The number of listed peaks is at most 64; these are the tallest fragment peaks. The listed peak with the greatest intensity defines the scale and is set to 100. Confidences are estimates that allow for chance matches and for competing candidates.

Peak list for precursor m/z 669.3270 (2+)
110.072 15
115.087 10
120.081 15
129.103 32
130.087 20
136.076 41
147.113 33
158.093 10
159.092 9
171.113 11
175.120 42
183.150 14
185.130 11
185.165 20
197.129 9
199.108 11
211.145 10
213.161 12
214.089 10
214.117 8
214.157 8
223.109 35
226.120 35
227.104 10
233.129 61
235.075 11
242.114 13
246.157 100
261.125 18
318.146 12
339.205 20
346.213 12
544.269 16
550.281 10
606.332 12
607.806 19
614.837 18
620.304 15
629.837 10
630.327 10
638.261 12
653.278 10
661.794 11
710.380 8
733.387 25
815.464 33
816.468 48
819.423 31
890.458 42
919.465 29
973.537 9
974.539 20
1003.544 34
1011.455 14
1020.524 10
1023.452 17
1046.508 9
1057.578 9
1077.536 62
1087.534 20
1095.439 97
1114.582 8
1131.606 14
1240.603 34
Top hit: PYGTWLQESTR
Reliability: near certain, 99%
Monoisotopic mass: 1336.6412 Da | Mass error: -1.3 ppm | Bond coverage: 7 of 10 | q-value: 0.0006 | Residues whose order the peaks leave open: Q7-T10
Labelled peaks: imm. Y at 136.076; y1-NH3 at 158.093; imm. W at 159.092; y1 at 175.120; a2 at 233.129; b2 at 261.125; b3 at 318.146; y5 at 620.304; y6 at 733.387; y7 at 919.465; y8 at 1020.524; y9 at 1077.536; y10 at 1240.603

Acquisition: Digestion was done with trypsin. For these spectra the fragmentation method was HCD.